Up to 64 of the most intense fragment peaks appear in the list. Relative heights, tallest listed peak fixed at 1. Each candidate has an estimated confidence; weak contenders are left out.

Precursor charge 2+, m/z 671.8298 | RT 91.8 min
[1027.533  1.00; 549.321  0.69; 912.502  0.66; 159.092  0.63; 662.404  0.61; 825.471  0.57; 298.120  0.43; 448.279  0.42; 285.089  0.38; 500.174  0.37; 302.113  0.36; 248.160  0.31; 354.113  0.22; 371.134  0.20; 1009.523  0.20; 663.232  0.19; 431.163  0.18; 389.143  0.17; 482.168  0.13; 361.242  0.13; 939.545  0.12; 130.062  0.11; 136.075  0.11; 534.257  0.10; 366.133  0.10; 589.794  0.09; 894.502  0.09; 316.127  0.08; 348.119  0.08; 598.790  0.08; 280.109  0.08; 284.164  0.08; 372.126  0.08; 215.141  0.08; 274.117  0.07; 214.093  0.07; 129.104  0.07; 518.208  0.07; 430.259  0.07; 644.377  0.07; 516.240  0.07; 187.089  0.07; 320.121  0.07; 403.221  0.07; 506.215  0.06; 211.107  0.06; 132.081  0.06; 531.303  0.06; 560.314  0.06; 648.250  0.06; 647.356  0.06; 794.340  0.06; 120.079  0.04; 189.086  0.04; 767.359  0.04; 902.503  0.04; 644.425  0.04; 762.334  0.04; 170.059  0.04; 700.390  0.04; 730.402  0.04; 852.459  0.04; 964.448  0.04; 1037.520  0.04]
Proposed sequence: (ac)-SWDSYITSLTK (99%)
Calculated mass: 1341.6452 Da
Precursor mass error: -0.1 ppm
Share of listed intensity explained: 73%
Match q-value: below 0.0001
Fragment ions: Imm-Y (136.075); Imm-W (159.092); int TS (189.086); int IT (215.141); y2 (248.160); int WD-CO (274.117); b2-H2O (298.120); int WD (302.113); b2 (316.127); y3 (361.242); int WDS-H2O (371.134); int WDS (389.143); int TSLT (403.221); y4-H2O (430.259); b3 (431.163); y4 (448.279); b4-H2O (500.174); y5 (549.321); y10-NH3^2+ (598.790); y6 (662.404); b5-H2O (663.232); b6 (794.340); y7 (825.471); y8-H2O (894.502); y8 (912.502); y9-H2O (1009.523); y9 (1027.533)

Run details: The sample derives from Cyprinus carpio. Sample conditions: material: skin mucus; treatment: Ichthyophthirius multifiliis exposure by cohabitation; time: 1 day post-exposure; group: exposed 1 day. The peptides come from proteins digested with trypsin. Acquisition instrument: TripleTOF 5600.